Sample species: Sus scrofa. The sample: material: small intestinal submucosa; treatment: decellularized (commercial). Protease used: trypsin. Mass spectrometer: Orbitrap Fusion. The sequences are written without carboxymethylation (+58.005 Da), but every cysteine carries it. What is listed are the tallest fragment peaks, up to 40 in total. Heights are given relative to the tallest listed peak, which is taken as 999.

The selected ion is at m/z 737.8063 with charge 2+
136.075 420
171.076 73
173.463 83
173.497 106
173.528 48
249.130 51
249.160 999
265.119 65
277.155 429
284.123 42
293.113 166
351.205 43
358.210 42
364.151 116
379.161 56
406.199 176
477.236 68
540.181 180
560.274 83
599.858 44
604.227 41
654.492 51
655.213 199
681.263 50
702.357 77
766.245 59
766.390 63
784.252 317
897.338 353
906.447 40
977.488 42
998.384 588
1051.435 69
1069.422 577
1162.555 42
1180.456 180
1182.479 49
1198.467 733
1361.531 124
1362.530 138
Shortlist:
#1 IYEATLEDCCAK (tentative, 50%)
#2 LYEATLEDCCAK (tentative, 50%)
Mass alone cannot separate the I and L versions.
Peak annotations for the leading candidate: a2 = 249.160, y10 = 1198.467, y8 = 998.384, y9 = 1069.422, b2 = 277.155, immonium Y = 136.075, y7 = 897.338, y6 = 784.252, y5 = 655.213, y4 = 540.181, y10-H2O = 1180.456, b3 = 406.199, int YE = 293.113, y11 13C = 1362.530, y11 = 1361.531, int YEA = 364.151, b5-H2O = 560.274, b4 = 477.236, int YE-CO = 265.119, y6-H2O = 766.245, y3 = 379.161, y11++ = 681.263